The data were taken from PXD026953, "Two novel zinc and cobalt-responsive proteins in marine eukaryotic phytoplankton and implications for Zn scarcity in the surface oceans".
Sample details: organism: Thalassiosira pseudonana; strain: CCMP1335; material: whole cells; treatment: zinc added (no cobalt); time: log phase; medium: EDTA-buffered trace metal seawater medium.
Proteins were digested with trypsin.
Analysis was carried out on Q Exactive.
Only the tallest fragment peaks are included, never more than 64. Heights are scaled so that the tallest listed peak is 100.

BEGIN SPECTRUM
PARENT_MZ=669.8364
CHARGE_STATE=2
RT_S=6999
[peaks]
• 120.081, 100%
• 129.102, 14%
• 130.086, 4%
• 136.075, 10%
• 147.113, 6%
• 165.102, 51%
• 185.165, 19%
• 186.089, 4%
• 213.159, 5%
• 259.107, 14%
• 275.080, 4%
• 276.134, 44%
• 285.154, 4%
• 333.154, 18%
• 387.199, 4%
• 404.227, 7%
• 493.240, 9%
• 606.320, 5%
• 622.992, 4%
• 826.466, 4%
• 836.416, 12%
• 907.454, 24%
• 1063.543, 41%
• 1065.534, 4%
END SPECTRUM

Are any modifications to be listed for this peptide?
No, none.

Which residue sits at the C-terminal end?
K = lysine.

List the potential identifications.
1. FQGVATEIGSAMK | 99%

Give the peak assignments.
120.081 = Imm-F, 129.102 = y(1)-H2O, 130.086 = y(1)-NH3, 147.113 = y(1), 186.089 = internal-QG, 259.107 = b(2)-NH3, 276.134 = b(2), 285.154 = internal-QGV, 333.154 = b(3), 493.240 = y(5), 606.320 = y(6), 836.416 = y(8), 907.454 = y(9), 1063.543 = y(11)